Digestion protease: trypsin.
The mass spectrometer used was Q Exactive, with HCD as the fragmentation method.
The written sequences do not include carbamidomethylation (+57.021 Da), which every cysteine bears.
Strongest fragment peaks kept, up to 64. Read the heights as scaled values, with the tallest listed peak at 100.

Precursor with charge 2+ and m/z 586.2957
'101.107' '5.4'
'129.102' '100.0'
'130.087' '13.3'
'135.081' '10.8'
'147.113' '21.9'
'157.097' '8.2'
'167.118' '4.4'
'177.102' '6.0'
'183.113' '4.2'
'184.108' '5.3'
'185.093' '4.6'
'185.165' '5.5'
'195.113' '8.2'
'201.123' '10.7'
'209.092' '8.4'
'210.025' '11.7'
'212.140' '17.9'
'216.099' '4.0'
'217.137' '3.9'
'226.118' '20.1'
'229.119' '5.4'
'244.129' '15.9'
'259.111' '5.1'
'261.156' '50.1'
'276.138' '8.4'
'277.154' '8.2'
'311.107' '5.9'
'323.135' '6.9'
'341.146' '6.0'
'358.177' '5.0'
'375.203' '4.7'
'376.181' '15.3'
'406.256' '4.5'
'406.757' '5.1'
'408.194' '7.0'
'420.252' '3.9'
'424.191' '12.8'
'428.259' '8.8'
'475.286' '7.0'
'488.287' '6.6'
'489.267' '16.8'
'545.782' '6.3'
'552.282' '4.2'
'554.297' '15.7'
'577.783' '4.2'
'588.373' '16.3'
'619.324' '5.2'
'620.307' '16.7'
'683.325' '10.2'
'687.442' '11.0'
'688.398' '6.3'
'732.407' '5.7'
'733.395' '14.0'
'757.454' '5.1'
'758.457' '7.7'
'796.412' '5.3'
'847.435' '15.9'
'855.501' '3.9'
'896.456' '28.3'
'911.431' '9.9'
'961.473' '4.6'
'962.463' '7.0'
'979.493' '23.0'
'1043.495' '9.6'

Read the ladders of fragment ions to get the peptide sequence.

The precursor sits at m/z 586.2957 with charge 2+, so the neutral mass is 1170.577 Da.

Reading from the C-terminal end, the y series starts at water plus a proton (19.018):
y1 147.113: +128.095 = K
y2 261.156: +114.043 = N
y3 376.181: +115.025 = D
y4 489.267: +113.086 = L/I
y5 620.307: +131.040 = M
y6 733.395: +113.088 = L/I
y7 896.456: +163.061 = Y
y8 1043.495: +147.039 = M(+15.99)
Last y ion to whole peptide (MH+): 128.09 = K

For the b series, read from the N-terminus and start from a proton (1.007):
b2 276.138: +275.131 = possibly F + Q, or K + M(+15.99)
b4 552.282: +276.144 = possibly L/I + Y
b5 683.325: +131.043 = M
b6 796.412: +113.087 = L/I
b7 911.431: +115.019 = D
Step from the final b ion to the whole peptide (MH+ - H2O): 242.14 = possibly E + L/I, or K + N

The matched peptide is KM[Oxidation]YLMLDNK, calculated mass 1170.578 Da. These steps cannot tell L from I.

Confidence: secure, 99%
Ion assignments:
  101.107 a1
  129.102 y1-H2O
  130.087 y1-NH3
  147.113 y1
  212.140 b2-CH4SO
  244.129 y2-NH3
  259.111 b2-NH3
  261.156 y2
  276.138 b2
  375.203 b3-CH4SO
  376.181 y3
  408.194 int YLM
  424.191 int M[Oxidation]YL
  488.287 b4-CH4SO
  489.267 y4
  552.282 b4
  554.297 precursor-CH4SO++
  577.783 precursor-NH3++
  619.324 b5-CH4SO
  620.307 y5
  683.325 b5
  732.407 b6-CH4SO
  733.395 y6
  796.412 b6
  847.435 b7-CH4SO
  896.456 y7
  911.431 b7
  979.493 y8-CH4SO
  1043.495 y8